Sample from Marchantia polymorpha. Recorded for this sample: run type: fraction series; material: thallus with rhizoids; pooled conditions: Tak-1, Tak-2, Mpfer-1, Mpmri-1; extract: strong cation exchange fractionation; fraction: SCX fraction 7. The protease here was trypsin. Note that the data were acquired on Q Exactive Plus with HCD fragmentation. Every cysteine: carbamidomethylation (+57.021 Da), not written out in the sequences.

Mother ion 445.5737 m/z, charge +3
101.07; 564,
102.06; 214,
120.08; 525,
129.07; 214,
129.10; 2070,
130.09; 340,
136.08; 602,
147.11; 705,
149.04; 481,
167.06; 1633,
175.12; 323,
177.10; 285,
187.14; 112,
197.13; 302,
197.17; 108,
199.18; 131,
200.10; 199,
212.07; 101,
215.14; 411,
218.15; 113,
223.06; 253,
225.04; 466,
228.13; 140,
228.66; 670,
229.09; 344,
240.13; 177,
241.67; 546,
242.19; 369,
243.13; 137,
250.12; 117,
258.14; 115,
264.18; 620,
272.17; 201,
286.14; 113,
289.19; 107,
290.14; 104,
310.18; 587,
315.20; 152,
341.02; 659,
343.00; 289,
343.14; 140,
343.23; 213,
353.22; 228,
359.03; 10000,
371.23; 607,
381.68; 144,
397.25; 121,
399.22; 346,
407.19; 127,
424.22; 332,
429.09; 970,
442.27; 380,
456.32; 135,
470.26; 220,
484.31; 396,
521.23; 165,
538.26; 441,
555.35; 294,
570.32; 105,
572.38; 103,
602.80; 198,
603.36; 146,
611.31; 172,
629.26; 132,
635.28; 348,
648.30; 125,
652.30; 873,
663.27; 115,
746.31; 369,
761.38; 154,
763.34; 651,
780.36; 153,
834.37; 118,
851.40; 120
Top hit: LKEIAQNNNYK
Confidence: 99%
Modified residues: none | Calculated mass: 1333.6990 Da | Matched intensity: 33% | Backbone bonds with an ion: 10 of 10 | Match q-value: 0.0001
Explained peaks: 129.10 y1-H2O | 652.30 y5 | 147.11 y1 | 763.34 y6-NH3 | 371.23 b3 | 136.08 imm(Y) | 310.18 y2 | 101.07 imm(Q) | 538.26 y4 | 484.31 b4 | 442.27 int KEIA | 242.19 b2 | 635.28 y5-NH3 | 130.09 y1-NH3 | 424.22 y3 | 555.35 b5 | 353.22 b3-H2O | 102.06 imm(E) | 343.23 a3 | 602.80 y10-NH3++ | 611.31 y10++ | 521.23 y4-NH3 | 780.36 y6 | 343.14 int NNN | 456.32 a4 | 407.19 y3-NH3 | 851.40 y7 | 834.37 y7-NH3